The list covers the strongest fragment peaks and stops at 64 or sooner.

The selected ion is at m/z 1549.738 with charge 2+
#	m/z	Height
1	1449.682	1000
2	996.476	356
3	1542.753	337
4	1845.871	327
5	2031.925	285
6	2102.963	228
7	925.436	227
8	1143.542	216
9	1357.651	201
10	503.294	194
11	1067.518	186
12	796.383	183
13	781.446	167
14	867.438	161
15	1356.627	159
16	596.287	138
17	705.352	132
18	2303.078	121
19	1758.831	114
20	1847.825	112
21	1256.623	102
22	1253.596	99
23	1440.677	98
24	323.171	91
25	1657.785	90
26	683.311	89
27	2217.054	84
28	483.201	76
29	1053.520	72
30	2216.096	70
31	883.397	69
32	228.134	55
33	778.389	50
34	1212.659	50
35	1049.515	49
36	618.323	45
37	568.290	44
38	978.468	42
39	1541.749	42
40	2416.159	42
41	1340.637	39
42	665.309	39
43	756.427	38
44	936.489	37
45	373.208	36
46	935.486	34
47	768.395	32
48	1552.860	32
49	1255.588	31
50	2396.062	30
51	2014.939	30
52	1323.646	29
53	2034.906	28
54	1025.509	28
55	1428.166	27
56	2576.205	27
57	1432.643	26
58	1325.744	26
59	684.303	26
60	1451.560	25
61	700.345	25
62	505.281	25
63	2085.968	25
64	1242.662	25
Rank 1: AEPPQC(+57.02)LSLAWSTDGQTLFAGYSDNTIR
Est. probability: 0.99
Modifications: carbamidomethylation on C6 | Intensity explained: 73% | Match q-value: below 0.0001 | Taxon: Nasonia vitripennis | Residues whose order the peaks leave open: A1-E2, P3-Q5, G15-Q16, G21-Y22, N25-R28
Ion assignments:
m/z 503.29: y4
m/z 618.32: y5
m/z 705.35: y6
m/z 925.44: y8
m/z 1143.54: y10
m/z 1256.62: y11
m/z 1357.65: y12
m/z 1542.75: y14
m/z 1657.79: y15
m/z 1758.83: y16
m/z 1845.87: y17
m/z 2031.93: y18
m/z 2216.10: y20
m/z 2303.08: y21
m/z 2416.16: y22
m/z 2576.21: y23
m/z 1449.68: y26 2+
m/z 883.40: b8
m/z 996.48: b9
m/z 1067.52: b10
m/z 1253.60: b11
m/z 1340.64: b12
m/z 2102.96: b19
m/z 2014.94: y18-NH3
m/z 1440.68: y26-H2O 2+
m/z 978.47: b9-H2O
m/z 1049.52: b10-H2O
m/z 2085.97: b19-NH3
m/z 323.17: internal PPQ
m/z 483.20: internal PPQC(+57.02)
m/z 596.29: internal PPQC(+57.02)L

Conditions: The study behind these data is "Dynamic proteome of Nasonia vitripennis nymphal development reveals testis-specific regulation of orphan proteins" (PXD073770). In terms of species, the sample is from Nasonia vitripennis. The digesting enzyme was trypsin. Measurements were performed with Q Exactive HF as the instrument.